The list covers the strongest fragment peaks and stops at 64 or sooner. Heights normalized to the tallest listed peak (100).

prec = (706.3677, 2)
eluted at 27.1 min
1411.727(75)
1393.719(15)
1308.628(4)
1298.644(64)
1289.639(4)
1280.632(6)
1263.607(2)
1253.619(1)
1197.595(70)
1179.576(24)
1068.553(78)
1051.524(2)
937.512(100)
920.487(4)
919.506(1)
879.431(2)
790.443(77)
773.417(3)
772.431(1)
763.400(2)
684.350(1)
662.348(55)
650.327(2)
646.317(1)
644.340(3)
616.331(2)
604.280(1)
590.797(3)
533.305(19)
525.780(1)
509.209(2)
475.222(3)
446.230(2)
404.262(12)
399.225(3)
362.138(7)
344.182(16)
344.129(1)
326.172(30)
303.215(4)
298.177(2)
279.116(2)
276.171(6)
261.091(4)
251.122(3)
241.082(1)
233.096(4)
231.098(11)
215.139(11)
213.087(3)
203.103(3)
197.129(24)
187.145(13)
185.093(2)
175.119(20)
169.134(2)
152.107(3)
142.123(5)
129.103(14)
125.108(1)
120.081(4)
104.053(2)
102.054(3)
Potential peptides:
1) LTEMFKEETKR, probability 99%
Modified residues: none
Elemental formula: C61H102N16O20S
Monoisotopic mass: 1410.7177 Da
Error: +2.2 ppm
Share of listed intensity explained: 91%
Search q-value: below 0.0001
Measured neutral mass: 1410.721 Da
Residues the ladder does not order: none
Assigned peaks:
- Imm-E, 102.054
- Imm-M, 104.053
- Imm-F, 120.081
- y1+, 175.119
- a2+, 187.145
- b2-H2O+, 197.129
- TE-CO internal, 203.103
- TE-H2O internal, 213.087
- b2+, 215.139
- TE internal, 231.098
- EM-CO internal, 233.096
- MF-CO internal, 251.122
- EM internal, 261.091
- FK internal, 276.171
- MF internal, 279.116
- y2+, 303.215
- b3-H2O+, 326.172
- TEM-H2O internal, 344.129
- b3+, 344.182
- TEM internal, 362.138
- y3+, 404.262
- b4+, 475.222
- TEMF internal, 509.209
- y8-H2O++, 525.780
- y4+, 533.305
- b5-H2O+, 604.280
- y5-H2O+, 644.340
- y5+, 662.348
- y6-H2O+, 772.431
- y6-NH3+, 773.417
- y6+, 790.443
- b7+, 879.431
- y7-H2O+, 919.506
- y7-NH3+, 920.487
- y7+, 937.512
- y8-NH3+, 1051.524
- y8+, 1068.553
- y9-H2O+, 1179.576
- y9+, 1197.595
- y10-H2O+, 1280.632
- y10+, 1298.644
- parent+, 1411.727

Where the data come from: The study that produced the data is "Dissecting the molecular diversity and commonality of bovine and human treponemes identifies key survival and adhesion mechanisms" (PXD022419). Recorded for this sample: organism: Treponema phagedenis; material: cell pellet. Enzyme: trypsin. Spectra from Q Exactive.